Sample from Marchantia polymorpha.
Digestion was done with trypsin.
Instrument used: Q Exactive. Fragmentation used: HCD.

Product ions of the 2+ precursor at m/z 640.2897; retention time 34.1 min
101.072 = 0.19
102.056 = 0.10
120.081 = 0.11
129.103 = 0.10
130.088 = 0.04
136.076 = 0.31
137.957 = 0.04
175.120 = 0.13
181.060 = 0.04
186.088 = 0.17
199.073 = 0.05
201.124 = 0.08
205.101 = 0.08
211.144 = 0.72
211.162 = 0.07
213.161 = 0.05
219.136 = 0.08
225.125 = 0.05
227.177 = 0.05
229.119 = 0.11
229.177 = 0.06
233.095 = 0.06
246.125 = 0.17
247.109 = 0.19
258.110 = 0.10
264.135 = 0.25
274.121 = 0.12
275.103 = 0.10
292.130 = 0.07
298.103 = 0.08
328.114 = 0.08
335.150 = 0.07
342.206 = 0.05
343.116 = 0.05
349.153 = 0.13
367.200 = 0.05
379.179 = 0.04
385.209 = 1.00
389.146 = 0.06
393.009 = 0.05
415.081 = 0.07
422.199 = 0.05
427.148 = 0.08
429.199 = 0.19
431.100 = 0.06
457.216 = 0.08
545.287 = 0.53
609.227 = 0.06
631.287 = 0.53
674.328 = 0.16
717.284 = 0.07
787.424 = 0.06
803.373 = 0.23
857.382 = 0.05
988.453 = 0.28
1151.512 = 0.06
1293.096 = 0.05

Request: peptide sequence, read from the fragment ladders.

The precursor has m/z 640.2897 and charge 2+, which gives a neutral mass of 1278.565 Da.

y ladder, read from the C-terminal end, beginning with water plus a proton (19.018):
y1 175.120: +156.102 = R
y2 335.150: +160.030 = C(+57.02)
y4 545.287: +210.137 = possibly L/I + P (order not shown)
y5 674.328: +129.041 = E
y6 803.373: +129.045 = E
y8 988.453: +185.080 = possibly A + N, or G + Q (order not shown)
y9 1151.512: +163.059 = Y
End of the y ladder to MH+: 128.06 = Q

b ladder, read from the N-terminal end, beginning with a proton (1.007):
b2 292.130: +291.123 = possibly Q + Y (order not shown)
b3 349.153: +57.023 = G

From b 349.153, y 803.373 and the neutral mass: 128.05 = Q

From these steps alone: QYGQEE[gap 210.137]C(cam)R.

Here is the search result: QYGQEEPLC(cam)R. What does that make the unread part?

PL accounts for the 210.137 gap (calc. 210.137).
Its calculated mass is 1278.566 Da, and the precursor gives 1278.565.

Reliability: high, 99%
Fragment matches: [(101.072, "a1"), (102.056, "imm E"), (136.076, "imm Y"), (175.120, "y1"), (186.088, "int GQ"), (211.144, "int PL"), (258.110, "int QE"), (264.135, "a2"), (274.121, "b2-H2O"), (275.103, "b2-NH3"), (292.130, "b2"), (335.150, "y2"), (349.153, "b3"), (457.216, "y7-H2O++"), (545.287, "y4"), (631.287, "prec-H2O++"), (674.328, "y5"), (717.284, "b6-H2O"), (803.373, "y6"), (988.453, "y8"), (1151.512, "y9")]